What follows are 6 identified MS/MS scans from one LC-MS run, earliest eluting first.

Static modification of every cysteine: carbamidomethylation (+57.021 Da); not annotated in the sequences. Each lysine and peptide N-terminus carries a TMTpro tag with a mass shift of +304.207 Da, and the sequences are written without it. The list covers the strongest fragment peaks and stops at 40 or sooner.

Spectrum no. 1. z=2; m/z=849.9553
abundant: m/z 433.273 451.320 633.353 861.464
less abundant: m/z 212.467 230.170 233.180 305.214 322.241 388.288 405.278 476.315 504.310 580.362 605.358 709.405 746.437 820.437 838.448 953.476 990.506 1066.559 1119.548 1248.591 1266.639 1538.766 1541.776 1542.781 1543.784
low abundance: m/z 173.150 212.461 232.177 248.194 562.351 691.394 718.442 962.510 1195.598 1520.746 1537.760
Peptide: QAELDEEEK - 99%
Annotation: 451.320 y1, 580.362 y2, 709.405 y3, 838.448 y4, 953.476 y5, 1066.559 y6, 1195.598 y7, 1266.639 y8, 433.273 b1, 504.310 b2, 633.353 b3, 746.437 b4, 861.464 b5, 990.506 b6, 1119.548 b7, 1248.591 b8, 562.351 y2-18, 691.394 y3-18, 820.437 y4-18, 405.278 a1, 476.315 a2, 605.358 a3, 718.442 a4, 962.510 a6, 305.214 whole tag

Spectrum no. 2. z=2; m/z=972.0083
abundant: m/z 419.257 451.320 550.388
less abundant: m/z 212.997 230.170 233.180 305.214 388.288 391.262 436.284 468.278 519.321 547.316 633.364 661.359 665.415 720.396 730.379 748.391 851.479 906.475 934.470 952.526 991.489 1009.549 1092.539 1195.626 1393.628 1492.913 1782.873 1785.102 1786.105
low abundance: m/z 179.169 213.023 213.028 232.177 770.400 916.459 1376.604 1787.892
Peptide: NQNSWGTGEDVK - 99%
Annotation: 451.320 y1, 550.388 y2, 665.415 y3, 851.479 y5, 952.526 y6, 1009.549 y7, 1195.626 y8, 419.257 b1, 547.316 b2, 661.359 b3, 748.391 b4, 934.470 b5, 991.489 b6, 1092.539 b7, 1393.628 b10, 730.379 b4-18, 916.459 b5-18, 1376.604 b10-17, 391.262 a1, 519.321 a2, 633.364 a3, 720.396 a4, 906.475 a5, 305.214 whole tag

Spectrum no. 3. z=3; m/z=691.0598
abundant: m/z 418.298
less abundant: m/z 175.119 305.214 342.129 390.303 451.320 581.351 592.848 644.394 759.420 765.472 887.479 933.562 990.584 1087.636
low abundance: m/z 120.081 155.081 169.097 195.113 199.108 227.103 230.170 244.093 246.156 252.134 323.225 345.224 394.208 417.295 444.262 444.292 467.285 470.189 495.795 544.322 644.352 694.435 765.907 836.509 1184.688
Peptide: LPEDQPPGPAALHVVAR - 99%
Annotation: 175.119 y1, 246.156 y2, 345.224 y3, 444.292 y4, 581.351 y5, 694.435 y6, 765.472 y7, 836.509 y8, 933.562 y9, 467.285 y9(2+), 990.584 y10, 495.795 y10(2+), 1087.636 y11, 544.322 y11(2+), 1184.688 y12, 592.848 y12(2+), 418.298 b1, 644.394 b3, 759.420 b4, 887.479 b5, 390.303 a1, 155.081 internal PG, 169.097 internal PA, 195.113 internal PP, 199.108 internal PE-28, 227.103 internal PE, 244.093 internal DQ, 252.134 internal PPG, 342.129 internal PED, 394.208 internal PGPAA, 470.189 internal PEDQ, 305.214 whole tag

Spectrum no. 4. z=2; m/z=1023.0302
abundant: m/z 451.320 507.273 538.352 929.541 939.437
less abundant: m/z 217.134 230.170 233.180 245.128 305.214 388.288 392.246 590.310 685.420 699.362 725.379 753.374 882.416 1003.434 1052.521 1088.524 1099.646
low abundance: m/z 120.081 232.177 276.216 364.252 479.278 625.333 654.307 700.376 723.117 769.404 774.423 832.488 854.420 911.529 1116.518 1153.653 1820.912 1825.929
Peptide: SDM(+15.99)YEGLPFFSK - 99%
Annotation: 451.320 y1, 538.352 y2, 685.420 y3, 832.488 y4, 929.541 y5, 1099.646 y7, 392.246 b1, 507.273 b2, 654.307 b3, 1003.434 b6, 1116.518 b7, 911.529 y5-18, 590.310 b3-64, 753.374 b4-64, 882.416 b5-64, 939.437 b6-64, 1052.521 b7-64, 364.252 a1, 479.278 a2, 1088.524 a7, 217.134 internal PF-28, 245.128 internal PF, 120.081 immonium F, 305.214 whole tag

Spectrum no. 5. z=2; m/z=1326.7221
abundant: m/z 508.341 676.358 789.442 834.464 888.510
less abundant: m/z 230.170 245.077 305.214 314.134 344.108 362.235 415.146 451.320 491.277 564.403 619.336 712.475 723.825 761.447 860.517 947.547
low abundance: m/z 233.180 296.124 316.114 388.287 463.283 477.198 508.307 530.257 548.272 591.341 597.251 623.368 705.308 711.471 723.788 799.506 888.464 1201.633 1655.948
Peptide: GEQGLVPTDYVEILPNDGK - 99%
Annotation: 451.320 y1, 508.341 y2, 623.368 y3, 834.464 y5, 947.547 y6, 362.235 b1, 491.277 b2, 619.336 b3, 676.358 b4, 789.442 b5, 888.510 b6, 1201.633 b9, 463.283 a2, 591.341 a3, 761.447 a5, 860.517 a6, 296.124 internal PTD-18, 314.134 internal PTD, 477.198 internal PTDY, 705.308 internal PTDYVE, 305.214 whole tag

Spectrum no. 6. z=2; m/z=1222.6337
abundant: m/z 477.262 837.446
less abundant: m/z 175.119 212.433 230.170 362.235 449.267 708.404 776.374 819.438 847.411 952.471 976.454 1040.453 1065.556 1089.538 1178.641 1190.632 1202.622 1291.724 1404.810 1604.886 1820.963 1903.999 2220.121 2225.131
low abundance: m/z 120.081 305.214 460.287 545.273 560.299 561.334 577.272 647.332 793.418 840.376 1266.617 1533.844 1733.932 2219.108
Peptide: GDM(+15.99)SEAELLILDEFTTLAR - 99%
Annotation: 175.119 y1, 460.287 y4, 561.334 y5, 708.404 y6, 837.446 y7, 952.471 y8, 1065.556 y9, 1178.641 y10, 1291.724 y11, 1404.810 y12, 1533.844 y13, 1604.886 y14, 1733.932 y15, 1820.963 y16, 362.235 b1, 477.262 b2, 840.376 b5, 1040.453 b7, 1266.617 b9, 819.438 y7-18, 1903.999 y17-64, 560.299 b3-64, 647.332 b4-64, 776.374 b5-64, 847.411 b6-64, 976.454 b7-64, 1089.538 b8-64, 1202.622 b9-64, 449.267 a2, 1190.632 precursor-64(2+), 120.081 immonium F, 305.214 whole tag

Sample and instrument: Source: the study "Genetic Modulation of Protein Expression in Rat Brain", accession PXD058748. Sample from Rattus norvegicus. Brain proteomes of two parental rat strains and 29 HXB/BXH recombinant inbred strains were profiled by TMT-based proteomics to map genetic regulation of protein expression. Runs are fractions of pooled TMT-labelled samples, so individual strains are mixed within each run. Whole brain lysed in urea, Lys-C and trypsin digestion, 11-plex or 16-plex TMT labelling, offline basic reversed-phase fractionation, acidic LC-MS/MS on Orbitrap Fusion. The sample: material: whole brain. Digest: trypsin. Fragmentation: HCD; instrument: Orbitrap Fusion.